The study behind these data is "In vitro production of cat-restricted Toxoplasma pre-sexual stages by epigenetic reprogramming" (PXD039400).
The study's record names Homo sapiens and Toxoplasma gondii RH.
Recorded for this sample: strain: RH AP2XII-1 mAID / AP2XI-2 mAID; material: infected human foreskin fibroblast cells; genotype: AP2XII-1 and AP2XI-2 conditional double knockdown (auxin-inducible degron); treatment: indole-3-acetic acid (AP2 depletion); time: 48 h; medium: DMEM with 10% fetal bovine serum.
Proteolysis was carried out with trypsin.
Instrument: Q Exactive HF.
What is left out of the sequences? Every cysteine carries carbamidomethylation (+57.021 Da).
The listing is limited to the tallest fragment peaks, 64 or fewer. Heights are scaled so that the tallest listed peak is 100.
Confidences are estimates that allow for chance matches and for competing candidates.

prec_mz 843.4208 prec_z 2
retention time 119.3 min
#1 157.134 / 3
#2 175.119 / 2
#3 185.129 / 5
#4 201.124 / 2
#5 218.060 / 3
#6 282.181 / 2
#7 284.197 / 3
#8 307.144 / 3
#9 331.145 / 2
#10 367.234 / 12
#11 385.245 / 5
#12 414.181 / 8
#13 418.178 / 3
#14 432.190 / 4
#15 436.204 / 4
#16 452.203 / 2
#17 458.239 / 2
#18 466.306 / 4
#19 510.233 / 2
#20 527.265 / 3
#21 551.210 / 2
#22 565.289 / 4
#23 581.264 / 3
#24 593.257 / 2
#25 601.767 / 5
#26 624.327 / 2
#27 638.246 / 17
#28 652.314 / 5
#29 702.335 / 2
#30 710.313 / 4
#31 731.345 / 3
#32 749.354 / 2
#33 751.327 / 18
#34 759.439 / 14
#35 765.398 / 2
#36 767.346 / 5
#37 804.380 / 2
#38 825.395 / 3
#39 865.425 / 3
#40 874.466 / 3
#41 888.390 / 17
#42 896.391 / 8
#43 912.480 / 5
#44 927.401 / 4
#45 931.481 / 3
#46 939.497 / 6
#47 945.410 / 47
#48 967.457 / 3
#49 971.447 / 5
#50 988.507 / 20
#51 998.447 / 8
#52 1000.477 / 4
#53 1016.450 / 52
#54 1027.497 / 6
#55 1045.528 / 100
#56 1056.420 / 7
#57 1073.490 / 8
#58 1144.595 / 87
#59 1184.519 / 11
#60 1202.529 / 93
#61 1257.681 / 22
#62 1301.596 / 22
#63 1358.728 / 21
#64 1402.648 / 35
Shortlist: {"ALVTVWAGHLSDECK": 0.99}
Molecular formula: C74H116N20O23S | Theoretical neutral mass: 1684.8243 Da | Protein's organism: Toxoplasma gondii | Stretches of unproven order: A1-L2, D12-E13, C14-K15
Peak identities: a2 at 157.134; b2 at 185.129; int(VT) at 201.124; b3 at 284.197; y2 at 307.144; b4-H2O at 367.234; b4 at 385.245; y3-H2O at 418.178; int(WAGH) at 452.203; int(TVWA) at 458.239; b5-H2O at 466.306; y4 at 551.210; y10-NH3++ at 593.257; y10++ at 601.767; y5 at 638.246; y6 at 751.327; y7 at 888.390; y8-H2O at 927.401; y8 at 945.410; y9 at 1016.450; y10-H2O at 1184.519; y10 at 1202.529; y11 at 1301.596; y12 at 1402.648